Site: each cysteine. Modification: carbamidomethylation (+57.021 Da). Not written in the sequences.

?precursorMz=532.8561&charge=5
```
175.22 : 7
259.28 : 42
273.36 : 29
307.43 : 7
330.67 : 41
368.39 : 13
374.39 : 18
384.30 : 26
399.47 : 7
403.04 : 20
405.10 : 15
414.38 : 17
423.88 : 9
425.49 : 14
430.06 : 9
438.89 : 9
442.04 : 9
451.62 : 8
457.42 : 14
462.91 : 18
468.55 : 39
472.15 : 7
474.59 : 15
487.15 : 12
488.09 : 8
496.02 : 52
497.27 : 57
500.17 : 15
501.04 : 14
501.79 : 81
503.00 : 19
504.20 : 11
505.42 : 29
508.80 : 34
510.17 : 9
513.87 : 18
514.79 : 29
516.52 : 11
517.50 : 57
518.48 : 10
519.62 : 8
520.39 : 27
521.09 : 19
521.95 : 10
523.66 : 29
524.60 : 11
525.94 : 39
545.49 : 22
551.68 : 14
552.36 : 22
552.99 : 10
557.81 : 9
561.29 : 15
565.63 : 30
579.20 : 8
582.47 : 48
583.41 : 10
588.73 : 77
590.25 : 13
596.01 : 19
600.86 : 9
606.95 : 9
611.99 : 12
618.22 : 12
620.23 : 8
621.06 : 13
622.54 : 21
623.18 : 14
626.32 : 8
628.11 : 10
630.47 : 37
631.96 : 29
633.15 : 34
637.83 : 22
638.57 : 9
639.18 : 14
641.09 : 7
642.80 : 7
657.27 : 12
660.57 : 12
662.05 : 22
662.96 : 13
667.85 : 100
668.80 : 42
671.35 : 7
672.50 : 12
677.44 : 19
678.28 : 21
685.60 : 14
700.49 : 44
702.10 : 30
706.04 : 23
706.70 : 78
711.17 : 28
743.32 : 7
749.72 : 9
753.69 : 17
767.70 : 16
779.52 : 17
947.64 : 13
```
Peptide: GPRPHDSENIHEQHQMHLNVER
Confidence: 0.99
Formula: C110H170N40O36S; Monoisotopic mass: 2659.2422 Da; Mass error: +0.7 ppm; Share of listed intensity explained: 24%; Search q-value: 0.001; Organism: Saccharomyces cerevisiae; Precursor neutral mass: 2659.244 Da
Ion assignments: {"y1": 175.22, "y4^2": 259.28, "b5^2": 273.36, "b6^2": 330.67, "b7^2": 374.39, "y3": 403.04, "b8^2": 438.89, "b9^2": 496.02, "y4": 517.50, "y4+i": 518.48, "b11^2": 621.06, "y5": 630.47, "y16^3": 667.85, "b12^2": 685.60, "y11^2": 711.17, "y12^2": 779.52, "b16^2": 947.64}

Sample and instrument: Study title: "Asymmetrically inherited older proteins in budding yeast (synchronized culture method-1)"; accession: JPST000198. Sample organism: Saccharomyces cerevisiae. The sample: material: daughter cells; treatment: alpha-factor synchronization; time: one cell cycle after G1 release; fraction: fraction 13. enzyme=trypsin. Instrument for these spectra: LTQ Orbitrap. MS2 resolution: low (0.5 m/z tolerance).